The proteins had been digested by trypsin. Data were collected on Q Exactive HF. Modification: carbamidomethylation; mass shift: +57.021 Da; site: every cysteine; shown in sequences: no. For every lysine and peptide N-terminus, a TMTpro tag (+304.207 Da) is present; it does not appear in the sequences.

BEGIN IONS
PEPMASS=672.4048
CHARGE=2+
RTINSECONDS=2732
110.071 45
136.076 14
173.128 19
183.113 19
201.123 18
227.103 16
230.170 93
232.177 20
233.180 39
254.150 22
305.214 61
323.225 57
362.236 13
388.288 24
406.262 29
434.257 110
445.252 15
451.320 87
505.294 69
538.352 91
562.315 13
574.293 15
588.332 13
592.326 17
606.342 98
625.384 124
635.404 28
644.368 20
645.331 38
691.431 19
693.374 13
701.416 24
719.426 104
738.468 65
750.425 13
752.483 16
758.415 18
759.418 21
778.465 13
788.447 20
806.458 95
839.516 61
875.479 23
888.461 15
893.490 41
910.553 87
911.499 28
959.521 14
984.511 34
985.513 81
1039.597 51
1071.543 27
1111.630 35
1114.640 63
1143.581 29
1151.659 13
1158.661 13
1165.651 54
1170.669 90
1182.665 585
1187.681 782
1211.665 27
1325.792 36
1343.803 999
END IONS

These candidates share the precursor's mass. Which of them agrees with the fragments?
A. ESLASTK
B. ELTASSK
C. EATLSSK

C
The b and y ions that match come to 4 for A, 8 for B and 12 for C.

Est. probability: 99%
Fragment matches: precursor (1343.803), y3 (625.384), b1 (434.257), b4 (719.426), b3 (606.342), b5 (806.458), y2 (538.352), y6 (910.553), y1 (451.320), b2 (505.294), y4 (738.468), cleaved tag (305.214), y5 (839.516), b6 (893.490), a1 (406.262), b4-18 (701.416), b6-18 (875.479), b5-18 (788.447), a4 (691.431), b3-18 (588.332), a5 (778.465)